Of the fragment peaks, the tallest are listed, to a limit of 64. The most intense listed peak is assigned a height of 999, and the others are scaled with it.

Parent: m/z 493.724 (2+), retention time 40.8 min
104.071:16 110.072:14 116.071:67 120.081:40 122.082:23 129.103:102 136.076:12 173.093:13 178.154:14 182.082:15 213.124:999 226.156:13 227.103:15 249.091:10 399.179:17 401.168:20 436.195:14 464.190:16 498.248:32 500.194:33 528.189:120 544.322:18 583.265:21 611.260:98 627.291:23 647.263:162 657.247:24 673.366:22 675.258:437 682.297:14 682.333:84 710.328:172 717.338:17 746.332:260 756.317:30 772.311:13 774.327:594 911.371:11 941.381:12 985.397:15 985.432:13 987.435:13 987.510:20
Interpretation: M(+15.99)EGGHFVPP 0.98
Monoisotopic mass: 985.4328 Da; Matched intensity: 84%; Bond coverage: 4 of 8; Protein's organism: Homo sapiens; Order not shown by the fragments: M1-H5
Annotated peaks:
104.071 16 ?
110.072 14 H immonium
116.071 67 y1
120.081 40 F immonium
122.082 23 ?
129.103 102 ?
136.076 12 ?
173.093 13 ?
178.154 14 ?
182.082 15 ?
213.124 999 y2
226.156 13 ?
227.103 15 ?
249.091 10 a2
399.179 17 internal GGHF
401.168 20 ?
436.195 14 b8++
464.190 16 b5-CH4SO
498.248 32 ?
500.194 33 a5
528.189 120 b5
544.322 18 ?
583.265 21 ?
611.260 98 b6-CH4SO
627.291 23 ?
647.263 162 a6
657.247 24 b6-H2O
673.366 22 ?
675.258 437 b6
682.297 14 ?
682.333 84 ?
710.328 172 b7-CH4SO
717.338 17 ?
746.332 260 a7
756.317 30 b7-H2O
772.311 13 ?
774.327 594 b7
911.371 11 ?
941.381 12 ?
985.397 15 ?
985.432 13 ?
987.435 13 ?
987.510 20 ?

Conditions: Material from Homo sapiens was analysed. Sample conditions: strain: HCT116; material: colon cancer cells. Measurement was carried out with no protease digestion. Spectra were acquired on Orbitrap Fusion Lumos.